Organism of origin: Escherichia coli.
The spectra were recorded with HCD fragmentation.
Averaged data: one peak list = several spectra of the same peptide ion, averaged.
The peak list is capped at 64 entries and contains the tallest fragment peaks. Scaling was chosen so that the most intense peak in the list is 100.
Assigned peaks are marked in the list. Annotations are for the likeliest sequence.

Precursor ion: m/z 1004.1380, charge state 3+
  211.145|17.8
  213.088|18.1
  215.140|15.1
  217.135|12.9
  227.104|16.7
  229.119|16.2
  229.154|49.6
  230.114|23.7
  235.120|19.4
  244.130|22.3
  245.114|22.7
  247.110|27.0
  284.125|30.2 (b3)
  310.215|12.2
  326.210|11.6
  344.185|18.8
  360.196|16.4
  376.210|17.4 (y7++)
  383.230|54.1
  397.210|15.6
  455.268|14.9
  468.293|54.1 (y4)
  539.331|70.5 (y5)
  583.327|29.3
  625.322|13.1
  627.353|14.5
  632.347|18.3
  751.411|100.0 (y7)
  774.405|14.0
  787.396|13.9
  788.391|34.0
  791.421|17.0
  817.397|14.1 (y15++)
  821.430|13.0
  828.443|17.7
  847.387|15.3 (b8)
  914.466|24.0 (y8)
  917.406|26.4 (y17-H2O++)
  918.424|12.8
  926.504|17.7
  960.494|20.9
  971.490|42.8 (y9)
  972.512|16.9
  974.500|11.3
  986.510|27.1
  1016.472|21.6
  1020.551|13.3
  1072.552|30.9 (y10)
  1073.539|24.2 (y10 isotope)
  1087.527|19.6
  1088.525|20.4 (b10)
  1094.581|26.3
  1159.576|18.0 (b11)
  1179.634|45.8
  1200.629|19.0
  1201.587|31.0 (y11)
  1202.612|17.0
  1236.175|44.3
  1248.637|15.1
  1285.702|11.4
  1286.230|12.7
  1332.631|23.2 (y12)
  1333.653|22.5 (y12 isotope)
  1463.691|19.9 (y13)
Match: DAPAYDTIIQAMSGIMMETGYPDAPPVR, 99%
PTMs: none
Order taken from the database: D1-P3, A4-I8, I9-Q10, M12-S13, G14-I15, P22-D23, P25-R28